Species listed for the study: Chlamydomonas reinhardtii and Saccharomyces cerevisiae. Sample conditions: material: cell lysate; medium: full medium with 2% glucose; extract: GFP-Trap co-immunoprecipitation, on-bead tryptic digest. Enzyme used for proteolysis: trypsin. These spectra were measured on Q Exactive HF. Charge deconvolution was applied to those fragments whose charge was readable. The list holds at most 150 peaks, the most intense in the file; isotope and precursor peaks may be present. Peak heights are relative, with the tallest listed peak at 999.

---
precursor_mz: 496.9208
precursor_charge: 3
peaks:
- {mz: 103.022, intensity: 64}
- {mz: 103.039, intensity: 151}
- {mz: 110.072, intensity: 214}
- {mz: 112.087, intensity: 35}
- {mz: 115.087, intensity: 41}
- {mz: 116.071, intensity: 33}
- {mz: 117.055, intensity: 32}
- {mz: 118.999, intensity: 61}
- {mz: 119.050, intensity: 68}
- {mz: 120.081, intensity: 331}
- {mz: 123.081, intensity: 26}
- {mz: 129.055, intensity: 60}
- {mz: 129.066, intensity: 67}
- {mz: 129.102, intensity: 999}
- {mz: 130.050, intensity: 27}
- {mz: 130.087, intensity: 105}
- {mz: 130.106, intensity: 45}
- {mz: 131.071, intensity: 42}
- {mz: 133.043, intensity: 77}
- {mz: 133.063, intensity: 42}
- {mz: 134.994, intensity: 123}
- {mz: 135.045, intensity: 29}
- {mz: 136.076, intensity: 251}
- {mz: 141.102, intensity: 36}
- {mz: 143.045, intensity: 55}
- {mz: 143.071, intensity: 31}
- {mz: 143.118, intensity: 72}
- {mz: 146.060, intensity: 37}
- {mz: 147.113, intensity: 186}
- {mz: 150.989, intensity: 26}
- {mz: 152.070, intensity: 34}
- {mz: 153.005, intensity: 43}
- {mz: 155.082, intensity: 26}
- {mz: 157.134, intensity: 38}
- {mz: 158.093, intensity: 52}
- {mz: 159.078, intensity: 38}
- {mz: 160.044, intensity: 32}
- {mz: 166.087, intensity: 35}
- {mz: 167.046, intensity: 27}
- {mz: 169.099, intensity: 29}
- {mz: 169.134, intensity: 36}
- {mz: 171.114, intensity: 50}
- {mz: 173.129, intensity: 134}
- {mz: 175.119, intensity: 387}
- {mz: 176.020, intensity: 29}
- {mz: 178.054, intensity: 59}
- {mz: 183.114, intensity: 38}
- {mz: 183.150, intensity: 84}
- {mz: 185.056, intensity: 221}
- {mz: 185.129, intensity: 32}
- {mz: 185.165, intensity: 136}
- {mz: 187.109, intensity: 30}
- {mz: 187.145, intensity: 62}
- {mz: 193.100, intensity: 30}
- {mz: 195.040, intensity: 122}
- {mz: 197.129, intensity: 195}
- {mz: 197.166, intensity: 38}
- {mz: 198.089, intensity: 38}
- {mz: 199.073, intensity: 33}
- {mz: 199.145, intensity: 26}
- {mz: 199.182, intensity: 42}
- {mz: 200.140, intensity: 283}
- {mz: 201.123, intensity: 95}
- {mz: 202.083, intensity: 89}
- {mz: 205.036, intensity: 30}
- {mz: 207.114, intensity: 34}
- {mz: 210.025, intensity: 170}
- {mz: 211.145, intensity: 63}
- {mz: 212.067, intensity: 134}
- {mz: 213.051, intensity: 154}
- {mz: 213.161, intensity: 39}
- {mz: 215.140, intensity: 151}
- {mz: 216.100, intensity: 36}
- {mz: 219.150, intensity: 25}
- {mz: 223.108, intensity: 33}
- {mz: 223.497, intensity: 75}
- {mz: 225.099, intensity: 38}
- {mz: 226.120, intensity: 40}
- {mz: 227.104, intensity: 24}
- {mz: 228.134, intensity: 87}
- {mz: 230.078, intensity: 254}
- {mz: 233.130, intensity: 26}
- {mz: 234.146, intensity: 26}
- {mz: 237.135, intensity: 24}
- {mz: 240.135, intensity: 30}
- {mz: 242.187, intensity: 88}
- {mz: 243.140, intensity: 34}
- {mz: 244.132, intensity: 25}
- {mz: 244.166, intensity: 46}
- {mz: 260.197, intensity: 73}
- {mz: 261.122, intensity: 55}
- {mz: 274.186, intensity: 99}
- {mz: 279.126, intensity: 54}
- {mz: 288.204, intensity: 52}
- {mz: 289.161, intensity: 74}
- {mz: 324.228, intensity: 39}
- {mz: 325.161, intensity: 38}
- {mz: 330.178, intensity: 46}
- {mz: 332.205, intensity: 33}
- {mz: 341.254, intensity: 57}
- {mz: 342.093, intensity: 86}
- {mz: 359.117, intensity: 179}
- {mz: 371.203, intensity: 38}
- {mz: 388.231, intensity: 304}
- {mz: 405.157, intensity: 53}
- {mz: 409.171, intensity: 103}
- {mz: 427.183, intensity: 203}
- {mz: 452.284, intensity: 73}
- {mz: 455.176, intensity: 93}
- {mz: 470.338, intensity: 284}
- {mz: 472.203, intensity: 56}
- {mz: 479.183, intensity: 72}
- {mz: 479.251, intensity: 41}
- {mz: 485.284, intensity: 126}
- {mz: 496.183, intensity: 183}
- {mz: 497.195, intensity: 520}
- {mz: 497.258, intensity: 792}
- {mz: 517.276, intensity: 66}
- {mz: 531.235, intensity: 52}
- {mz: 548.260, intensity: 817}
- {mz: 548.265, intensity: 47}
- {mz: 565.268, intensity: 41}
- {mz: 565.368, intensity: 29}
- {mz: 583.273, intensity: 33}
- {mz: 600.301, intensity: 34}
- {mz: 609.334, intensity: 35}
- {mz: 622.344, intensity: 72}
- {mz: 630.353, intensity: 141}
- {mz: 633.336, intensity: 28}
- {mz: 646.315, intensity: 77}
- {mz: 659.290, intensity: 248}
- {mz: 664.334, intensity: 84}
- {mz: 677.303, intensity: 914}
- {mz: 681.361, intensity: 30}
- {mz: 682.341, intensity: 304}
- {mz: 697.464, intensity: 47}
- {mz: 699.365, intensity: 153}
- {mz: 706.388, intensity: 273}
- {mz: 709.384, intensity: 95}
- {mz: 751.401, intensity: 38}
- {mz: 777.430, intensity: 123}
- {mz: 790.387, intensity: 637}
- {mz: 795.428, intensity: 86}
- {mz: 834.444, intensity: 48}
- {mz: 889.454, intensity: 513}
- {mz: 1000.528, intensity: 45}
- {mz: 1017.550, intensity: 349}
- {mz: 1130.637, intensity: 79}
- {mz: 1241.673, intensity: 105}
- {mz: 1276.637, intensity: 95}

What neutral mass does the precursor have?
1487.741 Da, the result of (m/z minus 1.00728) times 3.

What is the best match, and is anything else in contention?
DNEIKVIEC[Carbamidomethyl]NVR
Probability correct: 0.99

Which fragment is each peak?
175.119 = y1 +R, 274.186 = y2 +V, 388.231 = y3 +N, 548.260 = y4 +C[Carbamidomethyl], 677.303 = y5 +E, 790.387 = y6 +I, 889.454 = y7 +V, 1017.550 = y8 +K, 1130.637 = y9 +I, 230.078 = b2 +DN, 359.117 = b3 +E, 472.203 = b4 +I, 600.301 = b5 +K, 699.365 = b6 +V, 158.093 = y1-NH3, 371.203 = y3-NH3, 531.235 = y4-NH3, 659.290 = y5-H2O, 1000.528 = y8-NH3, 1241.673 = y10-H2O, 212.067 = b2-H2O, 213.051 = b2-NH3, 342.093 = b3-NH3, 455.176 = b4-NH3, 583.273 = b5-NH3, 681.361 = b6-H2O, 682.341 = b6-NH3, 795.428 = b7-NH3, 202.083 = a2, 185.165 = internal VI-CO, 213.161 = internal VI, 242.187 = internal IK, 341.254 = internal IKV, 112.087 = Imm-R-NH3, 133.043 = Imm-C(cam)